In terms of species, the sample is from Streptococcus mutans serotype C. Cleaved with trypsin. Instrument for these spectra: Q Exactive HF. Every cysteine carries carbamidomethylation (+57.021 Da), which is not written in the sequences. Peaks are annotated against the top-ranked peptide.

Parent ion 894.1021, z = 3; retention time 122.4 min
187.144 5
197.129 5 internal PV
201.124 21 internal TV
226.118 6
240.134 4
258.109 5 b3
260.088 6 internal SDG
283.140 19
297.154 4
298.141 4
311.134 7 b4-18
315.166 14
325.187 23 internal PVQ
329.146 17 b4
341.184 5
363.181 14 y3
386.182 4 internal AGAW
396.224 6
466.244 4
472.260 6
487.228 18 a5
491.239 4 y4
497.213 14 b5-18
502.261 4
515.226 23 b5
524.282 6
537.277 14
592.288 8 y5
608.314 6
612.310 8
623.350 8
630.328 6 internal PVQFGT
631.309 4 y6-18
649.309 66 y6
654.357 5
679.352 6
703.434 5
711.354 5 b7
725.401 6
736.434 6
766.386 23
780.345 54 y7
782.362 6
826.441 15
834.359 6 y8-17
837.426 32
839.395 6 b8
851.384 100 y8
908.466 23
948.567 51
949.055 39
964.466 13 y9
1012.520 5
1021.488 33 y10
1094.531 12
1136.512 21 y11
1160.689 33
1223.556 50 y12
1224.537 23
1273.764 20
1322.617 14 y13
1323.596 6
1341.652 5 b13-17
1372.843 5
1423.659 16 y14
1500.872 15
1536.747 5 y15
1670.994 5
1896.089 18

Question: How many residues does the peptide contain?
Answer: Number of residues: 26.

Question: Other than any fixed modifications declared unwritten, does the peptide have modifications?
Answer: No reportable modification.

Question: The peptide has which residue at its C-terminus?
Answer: R = arginine.

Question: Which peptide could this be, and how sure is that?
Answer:
1) EAGAWPVQFGTITVSDGIAMGTQGMR | near certain

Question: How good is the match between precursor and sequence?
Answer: The computed m/z is 894.1001; the error is therefore +2.2 ppm.